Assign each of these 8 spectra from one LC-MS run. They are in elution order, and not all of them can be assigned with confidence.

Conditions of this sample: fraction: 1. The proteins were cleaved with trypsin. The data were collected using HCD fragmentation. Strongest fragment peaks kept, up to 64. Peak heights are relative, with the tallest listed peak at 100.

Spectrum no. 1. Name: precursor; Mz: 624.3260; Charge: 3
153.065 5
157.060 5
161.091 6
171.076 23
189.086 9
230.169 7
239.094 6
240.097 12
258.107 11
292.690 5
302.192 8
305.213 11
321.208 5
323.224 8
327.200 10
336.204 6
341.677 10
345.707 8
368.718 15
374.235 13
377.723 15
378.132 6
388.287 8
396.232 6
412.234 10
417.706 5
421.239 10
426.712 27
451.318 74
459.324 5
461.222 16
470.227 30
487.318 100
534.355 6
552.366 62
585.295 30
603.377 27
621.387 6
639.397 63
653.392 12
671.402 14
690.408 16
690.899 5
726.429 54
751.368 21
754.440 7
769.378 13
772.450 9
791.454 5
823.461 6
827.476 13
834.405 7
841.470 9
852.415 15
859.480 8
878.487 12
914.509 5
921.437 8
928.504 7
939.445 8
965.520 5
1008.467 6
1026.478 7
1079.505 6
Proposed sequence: [TMTpro]-S[Phospho]LPSTSSTSSTK[TMTpro] 0.99
PTMs: a TMTpro tag on the N-terminus, phosphorylation on S1 and a TMTpro tag on K12 | Molecular formula: C63[13C]14H134N15[15N]4O31P | Order not shown by the fragments: S1-L2, P3-S4, T5-S6
Assignments: int. ST-CO = 161.091; int. ST-H2O = 171.076; int. ST = 189.086; intact tag = 305.213; y1 = 451.318; b2-H3PO4 = 487.318; y2-H2O = 534.355; y2 = 552.366; b2 = 585.295; y3-H2O = 621.387; y3 = 639.397; b4-H3PO4 = 671.402; y4 = 726.429; b4-H2O = 751.368; b4 = 769.378; b5-H3PO4 = 772.450; y5 = 827.476; b5-H2O = 852.415; b6-H3PO4 = 859.480; y6 = 914.509; b6-H2O = 939.445; b7-H2O = 1026.478

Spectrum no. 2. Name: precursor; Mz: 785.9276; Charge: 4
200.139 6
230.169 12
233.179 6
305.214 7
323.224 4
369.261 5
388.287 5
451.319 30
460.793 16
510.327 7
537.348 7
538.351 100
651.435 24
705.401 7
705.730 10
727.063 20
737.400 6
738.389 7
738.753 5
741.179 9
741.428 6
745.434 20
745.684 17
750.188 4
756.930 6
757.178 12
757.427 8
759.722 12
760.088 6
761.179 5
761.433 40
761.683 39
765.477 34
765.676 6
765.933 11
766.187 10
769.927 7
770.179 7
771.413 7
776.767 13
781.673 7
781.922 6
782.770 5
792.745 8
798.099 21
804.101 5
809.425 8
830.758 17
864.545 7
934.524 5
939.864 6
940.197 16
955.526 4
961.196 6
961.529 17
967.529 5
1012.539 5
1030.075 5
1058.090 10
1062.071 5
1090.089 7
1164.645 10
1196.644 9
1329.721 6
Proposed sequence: [TMTpro]-K[TMTpro]NS[Phospho]VSINRPAM[Oxidation]SASEVNISK[TMTpro] 0.90
PTMs: a TMTpro tag on the N-terminus, a TMTpro tag on K1, phosphorylation on S3, oxidation on M11 and a TMTpro tag on K20 | Molecular formula: C112[13C]21H230N31[15N]6O44PS | Order not shown by the fragments: N2-S3, S5-E15
Assignments: intact tag = 305.214; b1^2+ = 369.261; y1 = 451.319; b3-H3PO4^2+ = 460.793; b4-H3PO4^2+ = 510.327; y2 = 538.351; y3 = 651.435; b15^3+ = 759.722; prec-H3PO4^4+ = 761.433; prec-H3PO4^4+ 13C = 761.683; y4 = 765.477; prec-CH4SO^4+ = 769.927; prec-CH4SO^4+ 13C = 770.179; prec-NH3^4+ = 781.673; prec-NH3^4+ 13C = 781.922; b16^3+ = 792.745; b17^3+ = 830.758; y5 = 864.545; y16^2+ = 1012.539; y17-CH4SO^2+ = 1030.075; y17^2+ = 1062.071; b15-H3PO4^2+ = 1090.089; b17-H3PO4^2+ = 1196.644

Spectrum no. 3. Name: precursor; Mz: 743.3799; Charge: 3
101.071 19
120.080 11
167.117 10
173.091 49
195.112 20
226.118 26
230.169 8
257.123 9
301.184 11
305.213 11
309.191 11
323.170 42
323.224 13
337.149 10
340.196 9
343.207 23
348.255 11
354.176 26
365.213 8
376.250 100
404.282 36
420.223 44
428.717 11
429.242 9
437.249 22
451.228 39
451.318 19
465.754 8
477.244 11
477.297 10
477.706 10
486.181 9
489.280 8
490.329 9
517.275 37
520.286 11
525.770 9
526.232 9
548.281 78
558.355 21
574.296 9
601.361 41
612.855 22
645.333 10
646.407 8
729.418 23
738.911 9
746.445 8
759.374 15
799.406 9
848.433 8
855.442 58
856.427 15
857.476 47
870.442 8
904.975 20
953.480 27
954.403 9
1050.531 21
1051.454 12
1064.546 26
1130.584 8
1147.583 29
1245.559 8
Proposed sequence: unassigned

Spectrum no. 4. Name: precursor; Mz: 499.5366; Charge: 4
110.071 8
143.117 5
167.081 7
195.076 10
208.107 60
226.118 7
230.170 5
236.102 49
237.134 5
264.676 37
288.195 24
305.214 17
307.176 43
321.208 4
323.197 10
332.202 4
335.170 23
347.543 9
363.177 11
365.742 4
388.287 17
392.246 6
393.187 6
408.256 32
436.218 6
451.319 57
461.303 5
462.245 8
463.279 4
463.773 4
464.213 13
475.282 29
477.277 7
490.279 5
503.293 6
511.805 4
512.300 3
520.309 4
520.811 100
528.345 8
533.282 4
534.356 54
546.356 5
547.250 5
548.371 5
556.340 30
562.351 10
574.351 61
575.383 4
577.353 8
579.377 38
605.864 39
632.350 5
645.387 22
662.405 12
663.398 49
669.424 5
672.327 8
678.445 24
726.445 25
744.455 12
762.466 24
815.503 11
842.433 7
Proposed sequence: [TMTpro]-ST[Phospho]VLGLPQHVQK[TMTpro] 0.95
PTMs: a TMTpro tag on the N-terminus, phosphorylation on T2 and a TMTpro tag on K12 | Molecular formula: C74[13C]14H150N19[15N]4O26P | Order not shown by the fragments: T2-V3, P7-Q8
Assignments: immonium H = 110.071; int. PQ = 226.118; int. HV = 237.134; intact tag = 305.214; y6^3+ = 347.543; int. PQH = 363.177; b1 = 392.246; y4^2+ = 408.256; y1 = 451.319; int. PQHV = 462.245; y5-NH3^2+ = 463.773; b2-H3PO4 = 475.282; y6-NH3^2+ = 512.300; y6^2+ = 520.811; y2-NH3 = 562.351; b3-H3PO4 = 574.351; y7^2+ = 577.353; y2 = 579.377; y8^2+ = 605.864; y9^2+ = 662.405; b3 = 672.327; y3 = 678.445; b5-H3PO4 = 744.455; y4 = 815.503; b5 = 842.433

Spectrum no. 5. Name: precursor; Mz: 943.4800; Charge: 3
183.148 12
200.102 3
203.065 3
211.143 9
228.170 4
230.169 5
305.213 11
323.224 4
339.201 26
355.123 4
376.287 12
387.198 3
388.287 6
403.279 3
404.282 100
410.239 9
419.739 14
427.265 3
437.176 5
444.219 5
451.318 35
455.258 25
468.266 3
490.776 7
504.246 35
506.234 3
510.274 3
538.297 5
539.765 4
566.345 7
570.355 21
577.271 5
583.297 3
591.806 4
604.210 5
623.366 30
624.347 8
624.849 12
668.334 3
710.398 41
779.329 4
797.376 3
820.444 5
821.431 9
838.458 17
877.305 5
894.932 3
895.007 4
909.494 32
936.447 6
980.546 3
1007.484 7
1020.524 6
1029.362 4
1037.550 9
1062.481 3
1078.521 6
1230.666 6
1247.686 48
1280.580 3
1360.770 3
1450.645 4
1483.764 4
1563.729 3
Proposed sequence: [TMTpro]-VPS[Phospho]PGNAASDSTLPLQAQSGDK[TMTpro] 0.99
PTMs: a TMTpro tag on the N-terminus, phosphorylation on S3 and a TMTpro tag on K22 | Molecular formula: C105[13C]14H197N28[15N]4O44P | Order not shown by the fragments: P2-S3, P4-N6, S9-D10, S11-T12, P14-L15
Assignments: int. LP-CO = 183.148; int. QA = 200.102; int. SD = 203.065; int. LP = 211.143; intact tag = 305.213; int. PLQ = 339.201; a1 = 376.287; b1 = 404.282; int. PLQA = 410.239; y1 = 451.318; y7-H2O^2+ = 510.274; int. PLQAQ = 538.297; y2 = 566.345; b3-H3PO4 = 570.355; int. PS[Phospho]PGNA = 604.210; y3 = 623.366; y9^2+ = 624.347; y9^2+ 13C = 624.849; b3 = 668.334; y4 = 710.398; y5-H2O = 820.444; y5-NH3 = 821.431; y5 = 838.458; y6 = 909.494; b6 = 936.447; b8-H3PO4 = 980.546; b7 = 1007.484; y7-NH3 = 1020.524; y7 = 1037.550; b8 = 1078.521; y9-NH3 = 1230.666; y9 = 1247.686; b10 = 1280.580; y10 = 1360.770; b12-H2O = 1450.645; b13-H3PO4 = 1483.764; b13-H2O = 1563.729

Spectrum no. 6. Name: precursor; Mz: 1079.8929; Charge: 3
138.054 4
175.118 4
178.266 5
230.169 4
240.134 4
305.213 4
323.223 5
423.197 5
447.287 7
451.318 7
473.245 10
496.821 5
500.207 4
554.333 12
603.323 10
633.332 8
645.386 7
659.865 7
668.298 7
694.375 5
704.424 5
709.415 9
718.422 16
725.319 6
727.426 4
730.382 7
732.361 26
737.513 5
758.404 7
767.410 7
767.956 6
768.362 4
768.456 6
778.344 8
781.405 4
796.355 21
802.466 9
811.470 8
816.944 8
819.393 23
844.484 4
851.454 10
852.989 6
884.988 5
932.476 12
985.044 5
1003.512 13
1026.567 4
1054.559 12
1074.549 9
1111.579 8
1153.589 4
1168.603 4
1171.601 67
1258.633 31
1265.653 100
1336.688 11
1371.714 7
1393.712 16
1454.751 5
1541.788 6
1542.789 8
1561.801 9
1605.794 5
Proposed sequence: [TMTpro]-K[TMTpro]SS[Phospho]VDLSQVSM[Oxidation]LSPAALSPASSSQR 0.55 / [TMTpro]-K[TMTpro]S[Phospho]SVDLSQVSM[Oxidation]LSPAALSPASSSQR 0.45
Assignments under the best match: y1 = 175.118; int. PAA = 240.134; intact tag = 305.213; b3-H3PO4^2+ = 447.287; b4-H3PO4^2+ = 496.821; b5-H3PO4^2+ = 554.333; b5^2+ = 603.323; b6^2+ = 659.865; b7-H2O^2+ = 694.375; b8-H3PO4^2+ = 718.422; y7 = 732.361; b1 = 737.513; b8-H2O^2+ = 758.404; b8^2+ = 767.410; b9-H3PO4^2+ = 767.956; b9-H3PO4^2+ 13C = 768.456; b10-H3PO4^2+ = 811.470; b9^2+ = 816.944; y8 = 819.393; b10-H2O^2+ = 851.454; b11-H3PO4^2+ = 884.988; y9 = 932.476; b13-H3PO4^2+ = 985.044; y10 = 1003.512; y11 = 1074.549; b16^2+ = 1153.589; y12 = 1171.601; y13 = 1258.633; y14 = 1371.714; y15-CH4SO = 1454.751; y16-CH4SO = 1541.788; y16-CH4SO 13C = 1542.789; y16 = 1605.794

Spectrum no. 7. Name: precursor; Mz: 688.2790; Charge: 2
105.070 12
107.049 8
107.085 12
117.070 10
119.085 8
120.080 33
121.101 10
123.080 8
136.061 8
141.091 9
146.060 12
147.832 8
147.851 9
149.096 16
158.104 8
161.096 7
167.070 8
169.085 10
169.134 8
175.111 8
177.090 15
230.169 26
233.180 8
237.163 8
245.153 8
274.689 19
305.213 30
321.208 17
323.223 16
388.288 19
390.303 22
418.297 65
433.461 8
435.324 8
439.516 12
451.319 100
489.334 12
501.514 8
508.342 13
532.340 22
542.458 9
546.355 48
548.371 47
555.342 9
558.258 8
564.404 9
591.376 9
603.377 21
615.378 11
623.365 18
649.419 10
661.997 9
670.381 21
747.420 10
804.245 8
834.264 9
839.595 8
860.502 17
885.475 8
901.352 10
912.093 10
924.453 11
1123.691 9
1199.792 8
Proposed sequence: unknown

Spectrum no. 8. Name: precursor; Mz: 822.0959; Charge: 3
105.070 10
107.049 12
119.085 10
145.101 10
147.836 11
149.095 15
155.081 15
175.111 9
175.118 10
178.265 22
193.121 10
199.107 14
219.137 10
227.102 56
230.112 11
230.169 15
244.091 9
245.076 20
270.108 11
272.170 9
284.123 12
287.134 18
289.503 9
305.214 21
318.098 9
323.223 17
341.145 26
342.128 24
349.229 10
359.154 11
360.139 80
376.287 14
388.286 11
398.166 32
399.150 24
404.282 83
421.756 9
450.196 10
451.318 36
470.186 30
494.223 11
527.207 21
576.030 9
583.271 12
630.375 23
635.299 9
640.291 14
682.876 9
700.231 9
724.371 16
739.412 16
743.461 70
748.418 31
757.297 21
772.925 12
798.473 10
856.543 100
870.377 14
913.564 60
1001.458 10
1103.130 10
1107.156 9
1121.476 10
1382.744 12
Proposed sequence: [TMTpro]-VPELLGPEDQLVLGPDQPED 0.90
PTMs: a TMTpro tag on the N-terminus | Molecular formula: C103[13C]7H175N23[15N]2O38 | Order not shown by the fragments: P2-E3, P7-Q10, L11-V12, G14-Q17, P18-D20
Assignments: int. GP = 155.081; int. PE-CO = 199.107; int. PE = 227.102; int. DQ = 244.091; y2-H2O = 245.076; int. GPD = 270.108; int. GPE = 284.123; intact tag = 305.214; int. PDQ = 341.145; y3-H2O = 342.128; y3 = 360.139; a1 = 376.287; int. GPDQ = 398.166; int. GPED = 399.150; b1 = 404.282; y4-H2O = 470.186; int. PEDQL = 583.271; b3 = 630.375; b4 = 743.461; y7 = 757.297; b5 = 856.543; y8 = 870.377; b6 = 913.564; b10 = 1382.744